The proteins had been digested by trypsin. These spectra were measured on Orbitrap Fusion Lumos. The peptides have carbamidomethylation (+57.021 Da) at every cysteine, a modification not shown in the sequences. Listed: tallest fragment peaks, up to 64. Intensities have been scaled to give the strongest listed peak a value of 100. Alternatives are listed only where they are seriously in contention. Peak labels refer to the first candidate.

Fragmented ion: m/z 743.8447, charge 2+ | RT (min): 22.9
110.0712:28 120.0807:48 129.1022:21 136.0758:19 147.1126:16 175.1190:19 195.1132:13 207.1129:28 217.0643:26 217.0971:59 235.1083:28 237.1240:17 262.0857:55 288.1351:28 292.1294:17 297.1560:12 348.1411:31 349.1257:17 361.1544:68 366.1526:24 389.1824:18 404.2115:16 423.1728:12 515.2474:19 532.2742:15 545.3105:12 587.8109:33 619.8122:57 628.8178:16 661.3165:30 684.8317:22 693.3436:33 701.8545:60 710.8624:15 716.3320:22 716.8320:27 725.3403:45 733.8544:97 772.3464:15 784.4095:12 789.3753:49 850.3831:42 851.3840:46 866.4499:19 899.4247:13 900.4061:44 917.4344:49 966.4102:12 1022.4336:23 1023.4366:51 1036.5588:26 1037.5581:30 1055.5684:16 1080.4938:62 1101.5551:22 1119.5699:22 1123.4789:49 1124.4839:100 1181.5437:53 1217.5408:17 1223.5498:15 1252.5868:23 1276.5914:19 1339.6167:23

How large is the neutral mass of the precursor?
Neutral mass: 1485.675 Da; formula: (m/z − 1.00728) × 2.

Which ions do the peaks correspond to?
{"y1 +K": 147.1126, "y3 +QE": 404.2115, "y4 +Q": 532.2742, "y5 +E": 661.3165, "y6 +Q": 789.3753, "y7 +Q": 917.4344, "y8 +Y": 1080.4938, "y9 +T": 1181.5437, "y10 +A": 1252.5868, "y11 +S": 1339.6167, "b2 +FS": 235.1083, "y1-H2O": 129.1022, "y4-NH3": 515.2474, "y6-NH3": 772.3464, "y7-H2O": 899.4247, "y7-NH3": 900.4061, "b2-H2O": 217.0971, "b3-H2O": 288.1351, "b4-H2O": 389.1824, "a2": 207.1129, "imm(F)": 120.0807, "imm(Y)": 136.0758}

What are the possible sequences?
FSATYQQEQQEK
Confidence in the match: 99%
Probably co-isolated: M(ox)NVTGDGSGCNTVR (2+), giving y1 175.1190, b2 262.0857, b3 361.1544, y8 850.3831, y10 1022.4336, y11 1123.4789